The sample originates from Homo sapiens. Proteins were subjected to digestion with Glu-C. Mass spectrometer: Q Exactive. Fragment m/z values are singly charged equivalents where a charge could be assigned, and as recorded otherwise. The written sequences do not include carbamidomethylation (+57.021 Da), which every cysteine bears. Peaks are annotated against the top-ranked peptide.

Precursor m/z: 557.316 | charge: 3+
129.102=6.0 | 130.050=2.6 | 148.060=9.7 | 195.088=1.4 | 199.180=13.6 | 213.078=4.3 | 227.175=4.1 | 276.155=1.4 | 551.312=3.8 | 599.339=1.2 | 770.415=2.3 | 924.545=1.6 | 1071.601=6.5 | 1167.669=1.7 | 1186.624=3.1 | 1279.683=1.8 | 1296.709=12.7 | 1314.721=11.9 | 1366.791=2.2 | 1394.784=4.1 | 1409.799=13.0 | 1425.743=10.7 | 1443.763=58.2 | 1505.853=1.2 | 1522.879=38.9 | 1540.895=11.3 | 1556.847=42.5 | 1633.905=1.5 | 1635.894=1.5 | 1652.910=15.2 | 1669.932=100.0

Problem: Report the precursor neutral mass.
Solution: That works out to 1668.926 Da: (m/z − 1.00728) × 3.

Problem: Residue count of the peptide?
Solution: Peptide length = 14 residues.

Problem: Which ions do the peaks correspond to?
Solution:
y1 +E	148.060
y2 +K	276.155
y9	1071.601
y10 +D	1186.624
y11 +K	1314.721
y12 +E	1443.763
y13 +L	1556.847
b2 +LL	227.175
b5 +EKD	599.339
b12	1394.784
b13 +K	1522.879
y1-H2O	130.050
y7-NH3	770.415
y11-H2O	1296.709
y12-H2O	1425.743
b13-NH3	1505.853
a2	199.180
a12	1366.791
prec-H2O(3+)	551.312
prec	1669.932

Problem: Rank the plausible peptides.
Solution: {"LLEKDRQNRLGAKE": "99%"}

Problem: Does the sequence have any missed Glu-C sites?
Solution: 1, after E3.

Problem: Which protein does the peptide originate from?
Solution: Serine/threonine-protein kinase Sgk3 (SGK3, Q96BR1), residues 395 to 408.